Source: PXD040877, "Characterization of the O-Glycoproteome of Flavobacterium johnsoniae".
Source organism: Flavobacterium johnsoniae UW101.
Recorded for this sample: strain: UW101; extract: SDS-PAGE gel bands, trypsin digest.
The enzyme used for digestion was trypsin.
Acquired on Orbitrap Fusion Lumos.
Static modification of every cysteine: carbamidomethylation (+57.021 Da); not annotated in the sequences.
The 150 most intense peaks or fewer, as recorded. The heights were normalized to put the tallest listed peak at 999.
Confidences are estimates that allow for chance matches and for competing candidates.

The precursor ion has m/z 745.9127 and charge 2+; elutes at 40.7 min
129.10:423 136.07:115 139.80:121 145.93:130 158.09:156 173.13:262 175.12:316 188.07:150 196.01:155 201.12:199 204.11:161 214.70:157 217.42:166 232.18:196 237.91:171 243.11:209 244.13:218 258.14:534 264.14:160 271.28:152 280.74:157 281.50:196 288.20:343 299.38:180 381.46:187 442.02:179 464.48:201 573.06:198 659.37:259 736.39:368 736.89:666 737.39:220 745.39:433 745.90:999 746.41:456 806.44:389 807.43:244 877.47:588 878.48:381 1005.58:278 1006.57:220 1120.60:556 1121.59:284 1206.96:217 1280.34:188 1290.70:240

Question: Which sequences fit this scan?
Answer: {"SLGIDKAFIEEIR": 0.99}

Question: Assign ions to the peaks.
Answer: y1-NH3 at 158.09; a2 at 173.13; y1 at 175.12; b2 at 201.12; int. DK at 244.13; b3 at 258.14; y2 at 288.20; y5 at 659.37; y6 at 806.44; y7 at 877.47; y7 13C at 878.48; y8 at 1005.58; y9 at 1120.60; y11 at 1290.70

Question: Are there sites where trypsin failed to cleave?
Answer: Yes, 1; the enzyme did not cut after K6.

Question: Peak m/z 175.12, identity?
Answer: That's y1 at m/z 175.12, in other words the last residue (R), charge 1+.

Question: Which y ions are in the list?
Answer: y1, y2, y5, y6, y7, y8, y9 and y11.